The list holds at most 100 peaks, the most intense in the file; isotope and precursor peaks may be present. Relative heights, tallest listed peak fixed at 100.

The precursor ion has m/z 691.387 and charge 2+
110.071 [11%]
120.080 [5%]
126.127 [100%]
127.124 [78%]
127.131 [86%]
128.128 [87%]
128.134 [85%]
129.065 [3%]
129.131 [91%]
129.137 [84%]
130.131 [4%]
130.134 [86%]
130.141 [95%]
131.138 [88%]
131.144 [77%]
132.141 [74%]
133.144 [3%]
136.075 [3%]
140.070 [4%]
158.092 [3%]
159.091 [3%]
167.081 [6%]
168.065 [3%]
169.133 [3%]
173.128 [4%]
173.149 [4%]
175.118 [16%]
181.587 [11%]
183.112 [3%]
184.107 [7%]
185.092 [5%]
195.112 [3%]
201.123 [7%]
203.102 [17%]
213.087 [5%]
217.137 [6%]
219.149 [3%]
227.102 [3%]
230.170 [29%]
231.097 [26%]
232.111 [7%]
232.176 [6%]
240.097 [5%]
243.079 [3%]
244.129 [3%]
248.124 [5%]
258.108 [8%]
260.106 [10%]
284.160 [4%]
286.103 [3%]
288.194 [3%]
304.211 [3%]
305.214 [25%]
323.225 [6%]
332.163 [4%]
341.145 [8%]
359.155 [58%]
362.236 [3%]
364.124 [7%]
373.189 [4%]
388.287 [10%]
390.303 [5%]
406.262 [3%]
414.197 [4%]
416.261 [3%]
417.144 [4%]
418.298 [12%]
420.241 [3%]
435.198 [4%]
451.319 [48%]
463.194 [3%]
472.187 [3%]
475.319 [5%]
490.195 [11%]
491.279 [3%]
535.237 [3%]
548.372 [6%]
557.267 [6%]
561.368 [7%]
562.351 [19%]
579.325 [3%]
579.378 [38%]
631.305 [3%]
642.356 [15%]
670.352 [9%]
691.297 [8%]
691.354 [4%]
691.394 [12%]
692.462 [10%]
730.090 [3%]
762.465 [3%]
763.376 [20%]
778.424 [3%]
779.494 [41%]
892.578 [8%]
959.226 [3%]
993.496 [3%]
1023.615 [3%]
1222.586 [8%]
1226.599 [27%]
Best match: TEQMISIQK[TMTpro]
Match confidence: firm
Mods: a TMTpro tag on K9
Elemental formula: C53[13C]7H105N13[15N]2O19S
Monoisotopic mass: 1380.7607 Da
Intensity explained: 76%
Cleavages seen: 6 of 8
Protein: Ephexin-1 (Ngef, Q8CHT1)
Protein positions: 464-472
Taxon: Mus musculus
Observed mass: 1380.759 Da
Residues the ladder does not order: T1-E2, S6-I7
Peak annotations:
reporter ion 126.127
reporter ion 130.141
reporter ion 129.131
reporter ion 131.138
reporter ion 128.128
reporter ion 130.134
reporter ion 127.131
reporter ion 128.134
reporter ion 129.137
reporter ion 127.124
reporter ion 131.144
reporter ion 132.141
b3 359.155
y1 451.319
y4 779.494
y2 579.378
b2 231.097
cleaved tag 305.214
y2-NH3 562.351
a2 203.102
b4 490.195
b3-H2O 341.145
y5 892.578
y2-H2O 561.368
b2-H2O 213.087
int(QMI) 373.189
reporter ion 130.131
int(MIS) 332.163
y4-NH3 762.465
reporter ion 133.144
y6 1023.615
b4-H2O 472.187

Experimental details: This one is from Mus musculus. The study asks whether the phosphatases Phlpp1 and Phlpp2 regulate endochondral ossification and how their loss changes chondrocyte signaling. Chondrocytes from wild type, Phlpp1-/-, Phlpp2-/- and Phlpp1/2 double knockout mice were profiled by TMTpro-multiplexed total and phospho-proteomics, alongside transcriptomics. Sample details: material: chondrocytes; extract: total protein (unenriched); fraction: 09. Protein cleavage by trypsin. MS used: Orbitrap Fusion Lumos.